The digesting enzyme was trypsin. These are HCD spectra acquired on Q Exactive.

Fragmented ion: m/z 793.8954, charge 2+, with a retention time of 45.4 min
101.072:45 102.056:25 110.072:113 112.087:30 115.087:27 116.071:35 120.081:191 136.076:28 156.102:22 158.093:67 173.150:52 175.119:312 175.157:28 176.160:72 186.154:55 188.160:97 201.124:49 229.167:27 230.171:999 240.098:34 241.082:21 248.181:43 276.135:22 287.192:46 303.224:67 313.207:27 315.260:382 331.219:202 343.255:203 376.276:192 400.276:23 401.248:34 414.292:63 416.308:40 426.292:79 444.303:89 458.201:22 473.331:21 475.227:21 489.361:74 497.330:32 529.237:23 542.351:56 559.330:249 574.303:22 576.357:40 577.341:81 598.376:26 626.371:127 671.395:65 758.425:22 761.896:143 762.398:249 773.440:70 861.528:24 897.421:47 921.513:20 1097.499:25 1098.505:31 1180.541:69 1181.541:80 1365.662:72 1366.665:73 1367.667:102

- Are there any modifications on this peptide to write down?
  Yes, the peptide is modified: a TMT 6/10/11-plex tag on the N-terminus and oxidation on M2.

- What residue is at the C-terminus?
  Arginine, i.e. R.

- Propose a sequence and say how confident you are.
  (tmt)-IM(ox)AEFFQQGDR
Chance of being right: 0.99

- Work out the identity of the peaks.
  - 230.17: cleaved tag
- 315.26: a(1)
- 175.12: y(1)
- 762.40: p-CH4SO++ isotope
- 343.26: b(1)
- 120.08: immonium F
- 761.90: p-CH4SO++
- 626.37: b(4)-CH4SO
- 1181.54: y(10)-CH4SO isotope
- 426.29: b(2)-CH4SO
- 773.44: b(5)-CH4SO
- 1180.54: y(10)-CH4SO
- 158.09: y(1)-NH3
- 897.42: y(7)
- 101.07: immonium Q
- 497.33: b(3)-CH4SO
- 1098.51: y(9) isotope
- 112.09: immonium R-NH3
- 1097.50: y(9)
- 102.06: immonium E
- 458.20: y(4)-NH3
- 475.23: y(4)

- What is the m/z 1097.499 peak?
  m/z 1097.499 is assigned as y(9), that is, the last 9 residues (AEFFQQGDR), charge 1+.

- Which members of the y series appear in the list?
  y1, y4, y7 and y9.

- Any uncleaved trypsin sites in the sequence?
  No.